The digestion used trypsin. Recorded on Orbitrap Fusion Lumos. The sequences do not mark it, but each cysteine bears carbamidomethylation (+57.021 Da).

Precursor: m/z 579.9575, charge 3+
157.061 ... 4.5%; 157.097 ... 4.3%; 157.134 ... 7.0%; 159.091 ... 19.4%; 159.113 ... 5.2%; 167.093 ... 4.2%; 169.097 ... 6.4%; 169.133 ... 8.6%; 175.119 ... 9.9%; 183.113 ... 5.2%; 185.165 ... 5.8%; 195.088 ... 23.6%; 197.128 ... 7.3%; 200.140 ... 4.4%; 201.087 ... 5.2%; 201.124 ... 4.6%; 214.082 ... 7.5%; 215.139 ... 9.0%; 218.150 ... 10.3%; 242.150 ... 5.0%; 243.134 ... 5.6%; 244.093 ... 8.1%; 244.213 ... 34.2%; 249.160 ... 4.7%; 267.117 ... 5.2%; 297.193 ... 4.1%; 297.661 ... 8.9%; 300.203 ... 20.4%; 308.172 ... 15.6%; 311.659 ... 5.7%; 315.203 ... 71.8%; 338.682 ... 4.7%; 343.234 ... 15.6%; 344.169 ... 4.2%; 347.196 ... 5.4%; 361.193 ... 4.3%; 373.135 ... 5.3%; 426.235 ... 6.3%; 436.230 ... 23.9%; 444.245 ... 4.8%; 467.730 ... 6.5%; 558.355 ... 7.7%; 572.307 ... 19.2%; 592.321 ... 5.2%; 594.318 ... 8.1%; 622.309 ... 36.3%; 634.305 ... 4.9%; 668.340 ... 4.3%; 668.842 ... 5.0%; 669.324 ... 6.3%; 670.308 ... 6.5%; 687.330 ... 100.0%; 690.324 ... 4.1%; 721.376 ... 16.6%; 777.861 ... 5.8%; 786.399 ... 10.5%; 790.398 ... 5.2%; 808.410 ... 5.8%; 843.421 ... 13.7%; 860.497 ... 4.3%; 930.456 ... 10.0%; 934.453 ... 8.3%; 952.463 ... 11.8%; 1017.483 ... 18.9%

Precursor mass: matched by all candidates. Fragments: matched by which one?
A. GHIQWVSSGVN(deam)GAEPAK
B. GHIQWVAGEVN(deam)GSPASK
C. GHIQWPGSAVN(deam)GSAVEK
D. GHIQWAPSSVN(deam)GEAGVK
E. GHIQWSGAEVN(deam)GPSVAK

Select A (GHIQWVSSGVN(deam)GAEPAK). b and y ions matched in the spectrum: 19 for A, 8 for B, 7 for C, 6 for D and 7 for E.

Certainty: confident
What each peak is: GV internal = 157.097, Imm-W = 159.091, a2 = 167.093, PA internal = 169.097, b2 = 195.088, y2-H2O = 200.140, AE internal = 201.087, y2-NH3 = 201.124, y2 = 218.150, IQ internal = 242.150, N(deam)GA internal = 244.093, y3-H2O = 297.193, b3 = 308.172, b5(2+) = 311.659, y3 = 315.203, y7(2+) = 344.169, b6(2+) = 361.193, N(deam)GAE internal = 373.135, y4-H2O = 426.235, b4 = 436.230, y4 = 444.245, b9-H2O(2+) = 467.730, y6 = 572.307, a5 = 594.318, b5 = 622.309, y7-H2O = 669.324, y7-NH3 = 670.308, y7 = 687.330, b6 = 721.376, y8 = 786.399, b7-H2O = 790.398, b7 = 808.410, y9 = 843.421, y10 = 930.456, b9-H2O = 934.453, b9 = 952.463, y11 = 1017.483